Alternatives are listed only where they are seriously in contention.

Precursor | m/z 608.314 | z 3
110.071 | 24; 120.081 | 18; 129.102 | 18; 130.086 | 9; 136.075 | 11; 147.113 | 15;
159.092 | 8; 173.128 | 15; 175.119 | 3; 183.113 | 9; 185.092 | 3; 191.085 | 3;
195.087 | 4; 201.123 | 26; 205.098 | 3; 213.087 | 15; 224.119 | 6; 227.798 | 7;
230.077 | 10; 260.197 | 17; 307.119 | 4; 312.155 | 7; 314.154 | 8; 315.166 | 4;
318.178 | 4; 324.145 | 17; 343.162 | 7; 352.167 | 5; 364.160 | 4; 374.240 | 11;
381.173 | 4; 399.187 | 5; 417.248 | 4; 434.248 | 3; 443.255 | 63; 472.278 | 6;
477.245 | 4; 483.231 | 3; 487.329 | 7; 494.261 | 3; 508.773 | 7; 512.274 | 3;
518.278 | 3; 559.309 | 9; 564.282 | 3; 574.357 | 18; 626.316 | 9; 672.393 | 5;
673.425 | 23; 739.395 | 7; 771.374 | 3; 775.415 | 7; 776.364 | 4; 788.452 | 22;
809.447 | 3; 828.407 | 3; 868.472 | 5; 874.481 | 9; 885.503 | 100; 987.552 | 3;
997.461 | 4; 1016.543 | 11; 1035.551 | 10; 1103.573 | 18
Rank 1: WHGFFLPEHISPDLK [secure, 99%]
Mods: none
Matched intensity: 27%
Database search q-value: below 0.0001
Protein match: Elongator complex protein 4 (Elp4, Q9ER73)
Observed mass: 1821.920 Da
Matched peaks:
110.071 | 24 imm H; 120.081 | 18 imm F; 129.102 | 18 y1-H2O; 130.086 | 9 y1-NH3; 136.075 | 11 n/a; 147.113 | 15 y1;
159.092 | 8 imm W; 173.128 | 15 n/a; 175.119 | 3 n/a; 183.113 | 9 n/a; 185.092 | 3 n/a; 191.085 | 3 b3 2+;
195.087 | 4 n/a; 201.123 | 26 n/a; 205.098 | 3 n/a; 213.087 | 15 n/a; 224.119 | 6 n/a; 227.798 | 7 n/a;
230.077 | 10 n/a; 260.197 | 17 y2; 307.119 | 4 n/a; 312.155 | 7 n/a; 314.154 | 8 n/a; 315.166 | 4 n/a;
318.178 | 4 n/a; 324.145 | 17 b2; 343.162 | 7 n/a; 352.167 | 5 int GFF; 364.160 | 4 int PEH; 374.240 | 11 n/a;
381.173 | 4 b3; 399.187 | 5 n/a; 417.248 | 4 n/a; 434.248 | 3 n/a; 443.255 | 63 n/a; 472.278 | 6 y4;
477.245 | 4 int LPEH; 483.231 | 3 n/a; 487.329 | 7 n/a; 494.261 | 3 n/a; 508.773 | 7 n/a; 512.274 | 3 n/a;
518.278 | 3 y9 2+; 559.309 | 9 y5; 564.282 | 3 int PEHIS; 574.357 | 18 n/a; 626.316 | 9 n/a; 672.393 | 5 y6;
673.425 | 23 n/a; 739.395 | 7 n/a; 771.374 | 3 n/a; 775.415 | 7 n/a; 776.364 | 4 n/a; 788.452 | 22 n/a;
809.447 | 3 y7; 828.407 | 3 n/a; 868.472 | 5 n/a; 874.481 | 9 n/a; 885.503 | 100 n/a; 987.552 | 3 n/a;
997.461 | 4 n/a; 1016.543 | 11 n/a; 1035.551 | 10 y9; 1103.573 | 18 n/a
Probably mixed in: ISMPDVSLNLK, charge 2, m/z 608.83; its peaks: b2 201.123, y3 374.240, y5 574.357, y6 673.425, y7 788.452, y8 885.503, y9 1016.543, y10 1103.573

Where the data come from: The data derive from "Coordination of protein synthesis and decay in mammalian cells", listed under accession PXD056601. Organism(s): Mus musculus. Peptides were produced with trypsin as the protease. The fragmentation method was HCD, and the measurements were made on Orbitrap Exploris 480.